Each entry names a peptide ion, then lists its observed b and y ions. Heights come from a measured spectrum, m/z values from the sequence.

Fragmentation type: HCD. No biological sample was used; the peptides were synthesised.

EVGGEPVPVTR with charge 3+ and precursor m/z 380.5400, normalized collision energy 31
picco 472.288 int. 100.0 <y4>
picco 236.648 int. 25.8 <y4^2+>
picco 472.204 int. 18.2 <b5>
picco 375.235 int. 14.6 <y3>
picco 175.119 int. 7.9 <y1>
picco 569.257 int. 6.4 <b6>
picco 276.167 int. 5.7 <y2>
picco 343.161 int. 4.8 <b4>
picco 229.118 int. 4.6 <b2>
picco 668.409 int. 2.6 <y6>
picco 571.356 int. 1.3 <y5>

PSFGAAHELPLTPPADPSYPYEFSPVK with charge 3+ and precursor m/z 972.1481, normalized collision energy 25
picco 847.409 int. 100.0 <y15^2+>
picco 1221.626 int. 30.2 <b12>
picco 910.442 int. 18.8 <b9>
picco 966.493 int. 15.6 <y8>
picco 1313.641 int. 13.8 <y11>
picco 611.317 int. 7.0 <b12^2+>
picco 657.324 int. 6.0 <y11^2+>
picco 1120.579 int. 5.5 <b11>
picco 797.358 int. 5.2 <b8>
picco 1596.758 int. 4.6 <y14>
picco 343.234 int. 4.4 <y3>
picco 504.251 int. 4.2 <b10^2+>
picco 659.843 int. 3.7 <b13^2+>
picco 455.725 int. 3.6 <b9^2+>
picco 560.793 int. 3.3 <b11^2+>
picco 798.883 int. 3.0 <y14^2+>
picco 897.933 int. 2.9 <y16^2+>
picco 1693.811 int. 2.8 <y15>
picco 1428.668 int. 2.7 <y12>
picco 668.315 int. 2.5 <b7>
picco 801.402 int. 2.3 <b16^2+>
picco 430.266 int. 2.1 <y4>
picco 577.334 int. 2.1 <y5>
picco 185.092 int. 2.0 <b2>
picco 1129.556 int. 1.6 <y9>
picco 1003.001 int. 1.6 <y18^2+>
picco 1601.796 int. 1.6 <b16>
picco 147.113 int. 1.5 <y1>
picco 483.750 int. 1.5 <y8^2+>
picco 1216.589 int. 1.3 <y10>
picco 1499.705 int. 1.1 <y13>
picco 743.888 int. 1.0 <b15^2+>
picco 1007.495 int. 0.9 <b10>
picco 714.838 int. 0.9 <y12^2+>
picco 893.444 int. 0.9 <b18^2+>
picco 706.377 int. 0.7 <y6>
picco 399.182 int. 0.7 <b8^2+>
picco 708.370 int. 0.7 <b14^2+>
picco 869.440 int. 0.6 <y7>
picco 531.256 int. 0.6 <b6>
picco 460.219 int. 0.5 <b5>
picco 1486.769 int. 0.5 <b15>
picco 332.160 int. 0.4 <b3>

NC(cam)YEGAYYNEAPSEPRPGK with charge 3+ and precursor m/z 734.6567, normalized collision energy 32
picco 867.468 int. 100.0 <y8>
picco 554.341 int. 38.7 <y5>
picco 938.505 int. 23.0 <y9>
picco 275.081 int. 21.6 <b2>
picco 434.238 int. 16.5 <y8^2+>
picco 1181.591 int. 13.3 <y11>
picco 770.416 int. 13.1 <y7>
picco 1067.548 int. 8.8 <y10>
picco 438.144 int. 7.9 <b3>
picco 1344.654 int. 7.7 <y12>
picco 858.309 int. 6.4 <b7>
picco 695.245 int. 5.5 <b6>
picco 301.187 int. 3.8 <y3>
picco 683.383 int. 3.4 <y6>
picco 469.756 int. 3.1 <y9^2+>
picco 818.392 int. 3.1 <y15^2+>
picco 1021.372 int. 2.4 <b8>
picco 964.445 int. 2.4 <y17^2+>
picco 1507.718 int. 2.2 <y13>
picco 672.831 int. 2.2 <y12^2+>
picco 882.913 int. 2.1 <y16^2+>
picco 567.187 int. 2.0 <b4>
picco 754.362 int. 1.7 <y13^2+>
picco 147.113 int. 1.7 <y1>
picco 789.881 int. 1.5 <y14^2+>
picco 1135.415 int. 1.4 <b9>
picco 591.299 int. 1.4 <y11^2+>
picco 1635.776 int. 1.1 <y15>
picco 277.674 int. 1.0 <y5^2+>

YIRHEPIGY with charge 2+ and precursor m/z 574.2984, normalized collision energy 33
picco 398.709 int. 100.0 <b6^2+>
picco 699.357 int. 47.2 <b5>
picco 350.182 int. 18.0 <b5^2+>
picco 570.315 int. 12.1 <b4>
picco 455.251 int. 10.7 <b7^2+>
picco 449.239 int. 10.3 <y4>
picco 182.081 int. 9.1 <y1>
picco 433.256 int. 8.7 <b3>
picco 239.103 int. 8.2 <y2>
picco 483.761 int. 7.4 <b8^2+>
picco 909.494 int. 5.7 <b7>
picco 871.442 int. 5.4 <y7>
picco 966.516 int. 4.1 <b8>
picco 796.410 int. 3.9 <b6>
picco 492.767 int. 3.3 <y8^2+>
picco 984.526 int. 2.4 <y8>
picco 352.187 int. 1.8 <y3>
picco 285.661 int. 1.8 <b4^2+>
picco 277.155 int. 0.9 <b2>
picco 715.341 int. 0.6 <y6>
picco 578.282 int. 0.5 <y5>
picco 436.225 int. 0.3 <y7^2+>

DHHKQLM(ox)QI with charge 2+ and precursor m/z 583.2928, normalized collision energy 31
picco 253.093 int. 100.0 <b2>
picco 913.492 int. 38.9 <y7>
picco 390.152 int. 25.6 <b3>
picco 776.433 int. 20.1 <y6>
picco 525.779 int. 16.6 <y8^2+>
picco 906.425 int. 15.4 <b7>
picco 517.745 int. 15.1 <b8^2+>
picco 759.390 int. 15.0 <b6>
picco 407.196 int. 12.5 <y3>
picco 518.247 int. 11.7 <b4>
picco 453.716 int. 9.5 <b7^2+>

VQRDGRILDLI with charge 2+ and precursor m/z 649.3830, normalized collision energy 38
picco 527.294 int. 100.0 <b9^2+>
picco 356.696 int. 17.1 <b6^2+>
picco 499.262 int. 16.3 <b4>
picco 245.186 int. 15.4 <y2>
picco 132.102 int. 15.0 <y1>
picco 799.504 int. 14.8 <y7>
picco 469.780 int. 13.7 <b8^2+>
picco 228.134 int. 13.0 <b2>
picco 914.531 int. 11.4 <y8>
picco 1053.580 int. 7.2 <b9>
picco 583.836 int. 6.3 <b10^2+>

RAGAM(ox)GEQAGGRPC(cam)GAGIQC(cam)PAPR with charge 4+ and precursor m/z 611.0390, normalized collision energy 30
picco 812.893 int. 100.0 <y16^2+>
picco 440.262 int. 97.9 <y4>
picco 800.857 int. 76.3 <b17^2+>
picco 600.292 int. 70.9 <y5>
picco 876.923 int. 70.6 <y17^2+>
picco 728.351 int. 52.8 <y6>
picco 777.375 int. 51.5 <y15^2+>
picco 857.399 int. 40.9 <b18^2+>
picco 921.428 int. 39.6 <b19^2+>
picco 689.304 int. 36.7 <b7>
picco 560.261 int. 23.0 <b6>
picco 503.239 int. 22.8 <b5>
picco 345.155 int. 16.8 <b7^2+>
picco 220.634 int. 14.6 <y4^2+>
picco 356.204 int. 14.1 <b4>